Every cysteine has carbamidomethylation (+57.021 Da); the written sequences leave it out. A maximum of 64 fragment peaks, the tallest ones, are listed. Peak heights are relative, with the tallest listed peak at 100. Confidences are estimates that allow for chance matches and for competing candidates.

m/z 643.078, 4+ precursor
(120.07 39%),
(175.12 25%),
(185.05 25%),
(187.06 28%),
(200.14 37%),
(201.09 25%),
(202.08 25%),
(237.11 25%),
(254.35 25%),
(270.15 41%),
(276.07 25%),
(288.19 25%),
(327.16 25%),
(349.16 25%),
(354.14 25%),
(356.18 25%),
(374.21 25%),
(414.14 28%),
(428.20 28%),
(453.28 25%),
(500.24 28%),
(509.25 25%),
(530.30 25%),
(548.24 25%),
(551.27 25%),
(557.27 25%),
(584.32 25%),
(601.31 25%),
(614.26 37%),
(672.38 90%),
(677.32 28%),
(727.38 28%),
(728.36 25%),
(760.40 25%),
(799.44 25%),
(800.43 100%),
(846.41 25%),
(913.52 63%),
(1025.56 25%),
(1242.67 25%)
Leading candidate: DCQPLLSSLSNLAEQLQAAQNLR [0.90]
Mods: only the fixed ones
Share of listed intensity explained: 31%
Protein: AFG2-interacting ribosome maturation factor (AIRIM, Q9NX04)
Position in protein: 34-56
Protein's organism: Homo sapiens
Order not shown by the fragments: D1-C2, Q3-L5, L6-Q15, Q20-L22
Ions assigned:
y1	175.12
b2	276.07
y4	530.30
y5-NH3	584.32
b5	614.26
y6	672.38
y7	800.43
y8	913.52

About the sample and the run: The sample comes from Homo sapiens. The sample: strain: 201B7 induced pluripotent stem cell line (passage 32); material: cell lysate tryptic digest. Enzyme used for proteolysis: trypsin. Data acquired on TripleTOF 5600.